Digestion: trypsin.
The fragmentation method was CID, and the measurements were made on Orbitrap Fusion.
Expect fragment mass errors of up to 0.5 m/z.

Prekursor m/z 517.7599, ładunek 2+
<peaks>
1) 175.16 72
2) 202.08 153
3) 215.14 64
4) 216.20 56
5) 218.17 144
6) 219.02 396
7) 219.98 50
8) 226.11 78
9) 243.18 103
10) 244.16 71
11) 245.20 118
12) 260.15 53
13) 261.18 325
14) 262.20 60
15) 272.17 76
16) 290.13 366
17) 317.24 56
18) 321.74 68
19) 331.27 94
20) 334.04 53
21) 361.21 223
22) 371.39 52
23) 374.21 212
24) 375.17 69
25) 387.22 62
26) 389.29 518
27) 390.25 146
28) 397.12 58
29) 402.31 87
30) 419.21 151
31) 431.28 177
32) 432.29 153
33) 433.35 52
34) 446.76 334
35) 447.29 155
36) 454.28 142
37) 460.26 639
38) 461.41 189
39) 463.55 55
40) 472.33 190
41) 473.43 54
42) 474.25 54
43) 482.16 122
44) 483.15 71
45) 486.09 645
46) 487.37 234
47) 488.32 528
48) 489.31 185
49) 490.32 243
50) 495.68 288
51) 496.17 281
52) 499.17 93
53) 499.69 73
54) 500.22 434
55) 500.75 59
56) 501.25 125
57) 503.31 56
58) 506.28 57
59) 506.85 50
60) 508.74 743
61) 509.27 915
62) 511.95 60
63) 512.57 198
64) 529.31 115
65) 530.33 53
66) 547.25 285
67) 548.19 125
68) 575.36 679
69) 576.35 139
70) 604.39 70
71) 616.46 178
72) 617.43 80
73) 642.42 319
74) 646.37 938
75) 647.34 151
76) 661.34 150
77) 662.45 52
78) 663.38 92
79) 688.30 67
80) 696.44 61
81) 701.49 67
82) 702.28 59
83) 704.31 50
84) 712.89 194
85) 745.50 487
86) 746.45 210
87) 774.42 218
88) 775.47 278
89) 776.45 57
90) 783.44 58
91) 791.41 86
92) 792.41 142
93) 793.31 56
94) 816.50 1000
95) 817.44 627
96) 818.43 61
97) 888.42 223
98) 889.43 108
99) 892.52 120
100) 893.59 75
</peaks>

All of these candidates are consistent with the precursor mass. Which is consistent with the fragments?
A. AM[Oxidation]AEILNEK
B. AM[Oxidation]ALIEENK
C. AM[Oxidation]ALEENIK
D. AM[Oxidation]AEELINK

D, that is, AM[Oxidation]AEELINK. In terms of matched b and y ions, the counts are 10 for A, 10 for B, 11 for C and 15 for D.

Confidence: very high, 99%
Peaks accounted for:
- b2, 219.02
- y2-H2O, 243.18
- y2, 261.18
- b3-H2O, 272.17
- b3, 290.13
- y3, 374.21
- y3 isotope, 375.17
- b4, 419.21
- y4, 487.37
- parent-H2O++, 508.74
- y5, 616.46
- y5 isotope, 617.43
- b6, 661.34
- b6 isotope, 662.45
- y6, 745.50
- y6 isotope, 746.45
- b7, 774.42
- y7, 816.50
- y7 isotope, 817.44
- b8, 888.42
- b8 isotope, 889.43